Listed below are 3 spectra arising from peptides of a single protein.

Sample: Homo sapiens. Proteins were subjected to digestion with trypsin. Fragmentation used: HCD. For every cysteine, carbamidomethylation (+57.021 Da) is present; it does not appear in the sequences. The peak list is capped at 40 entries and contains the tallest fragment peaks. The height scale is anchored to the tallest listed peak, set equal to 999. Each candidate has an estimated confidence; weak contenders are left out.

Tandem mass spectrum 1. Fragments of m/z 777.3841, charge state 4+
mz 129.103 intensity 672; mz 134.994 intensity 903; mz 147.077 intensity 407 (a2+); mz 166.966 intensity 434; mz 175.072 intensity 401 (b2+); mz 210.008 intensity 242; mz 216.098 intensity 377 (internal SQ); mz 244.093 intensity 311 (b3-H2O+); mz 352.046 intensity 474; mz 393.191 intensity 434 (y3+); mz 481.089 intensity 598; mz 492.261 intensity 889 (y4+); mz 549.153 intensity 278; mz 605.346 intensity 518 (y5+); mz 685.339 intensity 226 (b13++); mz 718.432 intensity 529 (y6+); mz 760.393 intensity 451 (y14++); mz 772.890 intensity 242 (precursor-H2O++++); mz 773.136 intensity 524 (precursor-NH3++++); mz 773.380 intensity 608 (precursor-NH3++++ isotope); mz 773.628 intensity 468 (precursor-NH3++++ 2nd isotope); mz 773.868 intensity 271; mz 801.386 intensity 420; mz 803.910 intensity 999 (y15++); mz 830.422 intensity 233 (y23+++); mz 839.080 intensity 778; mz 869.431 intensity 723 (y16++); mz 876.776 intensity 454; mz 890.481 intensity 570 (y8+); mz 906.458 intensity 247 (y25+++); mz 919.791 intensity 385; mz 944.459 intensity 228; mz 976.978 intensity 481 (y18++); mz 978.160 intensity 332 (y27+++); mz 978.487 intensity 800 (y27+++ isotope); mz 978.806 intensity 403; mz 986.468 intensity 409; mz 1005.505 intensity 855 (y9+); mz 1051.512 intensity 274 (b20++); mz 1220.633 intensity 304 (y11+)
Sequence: SSSQDLHKGTLSQMSGELSKDGDLIVSMR (prob. 99%)

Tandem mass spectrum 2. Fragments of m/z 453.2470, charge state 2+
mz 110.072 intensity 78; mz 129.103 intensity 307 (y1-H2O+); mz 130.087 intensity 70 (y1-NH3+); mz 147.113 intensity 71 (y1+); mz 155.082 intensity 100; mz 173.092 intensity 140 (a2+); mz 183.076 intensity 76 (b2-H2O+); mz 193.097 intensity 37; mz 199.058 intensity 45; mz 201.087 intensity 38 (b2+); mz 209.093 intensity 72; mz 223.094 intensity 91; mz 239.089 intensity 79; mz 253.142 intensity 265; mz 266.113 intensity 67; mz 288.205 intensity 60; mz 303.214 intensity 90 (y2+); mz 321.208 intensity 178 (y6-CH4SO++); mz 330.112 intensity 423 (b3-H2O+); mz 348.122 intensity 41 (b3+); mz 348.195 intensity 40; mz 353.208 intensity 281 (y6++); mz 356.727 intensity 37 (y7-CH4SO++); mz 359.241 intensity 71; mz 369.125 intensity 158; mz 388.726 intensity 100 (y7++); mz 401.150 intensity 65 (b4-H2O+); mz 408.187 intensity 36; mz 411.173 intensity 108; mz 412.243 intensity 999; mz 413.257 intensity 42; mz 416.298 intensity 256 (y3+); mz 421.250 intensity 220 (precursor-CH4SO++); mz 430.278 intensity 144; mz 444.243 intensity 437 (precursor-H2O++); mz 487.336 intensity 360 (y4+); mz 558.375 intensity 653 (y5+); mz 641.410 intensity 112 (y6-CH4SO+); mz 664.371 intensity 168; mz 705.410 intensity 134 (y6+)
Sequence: EAM(+15.99)AALRK (prob. 99%)

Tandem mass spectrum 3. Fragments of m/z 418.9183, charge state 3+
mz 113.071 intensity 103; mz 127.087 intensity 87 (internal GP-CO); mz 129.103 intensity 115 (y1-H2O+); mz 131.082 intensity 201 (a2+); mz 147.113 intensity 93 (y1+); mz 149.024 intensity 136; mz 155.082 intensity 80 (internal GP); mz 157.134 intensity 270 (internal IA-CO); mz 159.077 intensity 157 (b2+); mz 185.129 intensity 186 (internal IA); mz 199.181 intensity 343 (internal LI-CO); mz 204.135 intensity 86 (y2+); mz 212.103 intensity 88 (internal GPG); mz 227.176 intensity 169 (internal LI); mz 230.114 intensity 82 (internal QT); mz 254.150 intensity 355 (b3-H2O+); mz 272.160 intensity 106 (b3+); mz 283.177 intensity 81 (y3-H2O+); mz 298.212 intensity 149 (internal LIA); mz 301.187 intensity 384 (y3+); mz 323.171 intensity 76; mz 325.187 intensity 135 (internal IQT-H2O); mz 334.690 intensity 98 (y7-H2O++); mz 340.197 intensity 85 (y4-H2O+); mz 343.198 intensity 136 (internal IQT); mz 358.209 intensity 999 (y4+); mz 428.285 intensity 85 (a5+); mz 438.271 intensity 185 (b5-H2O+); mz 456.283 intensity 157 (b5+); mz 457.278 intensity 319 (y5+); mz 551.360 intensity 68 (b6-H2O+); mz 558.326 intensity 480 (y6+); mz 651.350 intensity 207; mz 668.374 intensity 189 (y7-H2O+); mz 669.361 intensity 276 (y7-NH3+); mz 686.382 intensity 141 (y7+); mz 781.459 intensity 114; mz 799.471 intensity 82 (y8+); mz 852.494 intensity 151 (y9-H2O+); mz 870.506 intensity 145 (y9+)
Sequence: GTLIAIQTVGPGK (prob. 99%)

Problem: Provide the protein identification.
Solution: Histone-lysine N-methyltransferase SETDB1 (SETDB1, Q15047).

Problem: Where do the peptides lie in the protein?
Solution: EAMAALRK (152-159), SSSQDLHKGTLSQMSGELSKDGDLIVSMR (175-203), GTLIAIQTVGPGK (216-228).

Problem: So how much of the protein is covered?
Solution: 4% (50 of 1291 residues).